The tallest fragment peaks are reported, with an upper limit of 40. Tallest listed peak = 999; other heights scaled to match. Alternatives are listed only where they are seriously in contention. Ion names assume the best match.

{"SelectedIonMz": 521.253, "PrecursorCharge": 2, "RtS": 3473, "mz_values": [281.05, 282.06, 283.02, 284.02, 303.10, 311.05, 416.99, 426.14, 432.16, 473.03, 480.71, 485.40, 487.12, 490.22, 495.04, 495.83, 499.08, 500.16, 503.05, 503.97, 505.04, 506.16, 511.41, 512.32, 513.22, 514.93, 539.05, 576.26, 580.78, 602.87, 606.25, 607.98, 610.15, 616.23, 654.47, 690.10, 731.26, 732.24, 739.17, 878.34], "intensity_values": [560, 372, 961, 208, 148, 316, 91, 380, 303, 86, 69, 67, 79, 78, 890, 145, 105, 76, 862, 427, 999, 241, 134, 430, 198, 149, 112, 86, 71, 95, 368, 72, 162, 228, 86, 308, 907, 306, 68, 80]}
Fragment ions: a2+ at 283.02; y2+ at 303.10; b2+ at 311.05; b3+ at 426.14; y3+ at 432.16; y4+ at 503.05; p-H2O++ at 512.32; b4+ at 539.05; b5+ at 610.15; y5+ at 616.23; y6+ at 731.26; y6+ 13C at 732.24; b6+ at 739.17; y7+ at 878.34
Putative peptide: YFDLAEQR, probability 0.99
Theoretical neutral mass: 1040.4927 Da | Explained intensity: 46% | Observed mass: 1040.491 Da | Order not fixed by the main ion series: Q7-R8

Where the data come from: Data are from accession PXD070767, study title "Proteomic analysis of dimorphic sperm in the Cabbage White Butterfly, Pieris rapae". Species of origin: Pieris rapae rapae. Conditions of this sample: health: wild-caught adult male. The proteins underwent trypsin digestion. The instrument was Orbitrap Fusion Lumos, and the fragmentation method was CID. Fragment tolerance: 0.5 m/z.